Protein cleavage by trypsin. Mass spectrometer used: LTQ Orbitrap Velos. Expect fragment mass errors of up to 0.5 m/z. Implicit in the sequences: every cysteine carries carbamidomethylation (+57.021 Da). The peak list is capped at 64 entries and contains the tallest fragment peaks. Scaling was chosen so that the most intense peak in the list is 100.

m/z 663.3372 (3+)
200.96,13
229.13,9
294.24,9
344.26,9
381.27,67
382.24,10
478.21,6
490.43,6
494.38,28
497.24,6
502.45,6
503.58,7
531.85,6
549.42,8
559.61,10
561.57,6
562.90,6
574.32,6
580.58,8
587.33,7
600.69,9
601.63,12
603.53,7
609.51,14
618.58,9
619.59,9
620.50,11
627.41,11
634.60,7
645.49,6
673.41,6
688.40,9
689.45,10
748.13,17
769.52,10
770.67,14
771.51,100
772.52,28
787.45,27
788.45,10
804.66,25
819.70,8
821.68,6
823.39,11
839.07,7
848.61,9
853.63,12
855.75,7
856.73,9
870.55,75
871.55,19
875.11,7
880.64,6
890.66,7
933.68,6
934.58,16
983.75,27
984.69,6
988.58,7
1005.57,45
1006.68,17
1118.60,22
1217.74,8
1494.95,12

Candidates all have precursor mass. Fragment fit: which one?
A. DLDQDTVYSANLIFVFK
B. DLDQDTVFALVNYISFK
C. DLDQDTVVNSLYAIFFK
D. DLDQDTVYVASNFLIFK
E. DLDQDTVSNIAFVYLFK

Select B (DLDQDTVFALVNYISFK). How many b and y ions match? 9 for A, 19 for B, 12 for C, 9 for D and 10 for E.

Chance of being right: 0.99
Peak labels:
mz,ion
229.13,b2
294.24,y2
344.26,b3
381.27,y3
382.24,y3 isotope
494.38,y4
503.58,b9 2+
587.33,b5
601.63,y10 2+
609.51,b11 2+
688.40,b6
748.13,b13 2+
769.52,b7-H2O
771.51,y6
772.52,y6 isotope
787.45,b7
788.45,b7 isotope
804.66,b14 2+
823.39,y14 2+
839.07,b15-H2O 2+
853.63,y7-NH3
870.55,y7
871.55,y7 isotope
880.64,y15 2+
934.58,b8
983.75,y8
984.69,y8 isotope
988.58,b9-NH3
1005.57,b9
1006.68,b9 isotope
1118.60,b10
1217.74,b11
1494.95,b13